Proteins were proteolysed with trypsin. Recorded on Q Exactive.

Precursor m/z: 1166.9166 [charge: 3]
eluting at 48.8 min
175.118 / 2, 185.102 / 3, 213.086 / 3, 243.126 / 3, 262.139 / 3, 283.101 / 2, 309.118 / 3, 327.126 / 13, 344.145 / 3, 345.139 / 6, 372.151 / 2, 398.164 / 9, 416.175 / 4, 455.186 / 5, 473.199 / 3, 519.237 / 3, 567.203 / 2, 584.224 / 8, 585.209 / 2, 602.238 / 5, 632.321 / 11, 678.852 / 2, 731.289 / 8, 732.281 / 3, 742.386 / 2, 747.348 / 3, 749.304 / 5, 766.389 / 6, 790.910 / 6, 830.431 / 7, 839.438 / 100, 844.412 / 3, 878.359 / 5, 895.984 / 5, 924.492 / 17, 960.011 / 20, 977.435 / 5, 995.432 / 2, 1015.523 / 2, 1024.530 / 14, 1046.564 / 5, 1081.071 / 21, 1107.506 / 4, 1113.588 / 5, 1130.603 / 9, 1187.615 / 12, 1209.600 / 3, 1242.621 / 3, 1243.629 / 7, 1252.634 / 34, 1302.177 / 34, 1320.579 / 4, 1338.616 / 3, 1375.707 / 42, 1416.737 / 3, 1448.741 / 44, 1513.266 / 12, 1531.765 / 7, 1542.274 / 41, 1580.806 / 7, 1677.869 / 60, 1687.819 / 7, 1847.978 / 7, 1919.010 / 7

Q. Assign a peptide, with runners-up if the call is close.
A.
  ETNAGEFFVEDVLEAGLPPQIERPIDLQEDK 99%

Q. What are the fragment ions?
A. [(213.09, "b2-18"), (262.14, "y2"), (327.13, "b3-18"), (344.15, "int VED"), (345.14, "b3"), (372.15, "int NAGE"), (398.16, "b4-18"), (416.18, "b4"), (455.19, "b5-18"), (473.20, "b5"), (519.24, "y4"), (584.22, "b6-18"), (585.21, "b6-17"), (602.24, "b6"), (632.32, "y5"), (731.29, "b7-18"), (732.28, "b7-17"), (742.39, "y12^2"), (747.35, "y6"), (749.30, "b7"), (790.91, "y13^2"), (830.43, "y14-18^2"), (839.44, "y14^2"), (878.36, "b8-18"), (895.98, "y15^2"), (924.49, "y16^2"), (960.01, "y17^2"), (977.44, "b9-18"), (995.43, "b9"), (1015.52, "y18-18^2"), (1024.53, "y18^2"), (1081.07, "y19^2"), (1113.59, "y9"), (1130.60, "y20^2"), (1242.62, "y10"), (1243.63, "y22-18^2"), (1252.63, "y22^2"), (1302.18, "y23^2"), (1375.71, "y24^2"), (1542.27, "y27^2"), (1580.81, "y13"), (1677.87, "y14"), (1847.98, "y16"), (1919.01, "y17")]

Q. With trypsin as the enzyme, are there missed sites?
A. None present.

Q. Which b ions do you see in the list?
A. b3, b4, b5, b6, b7 and b9.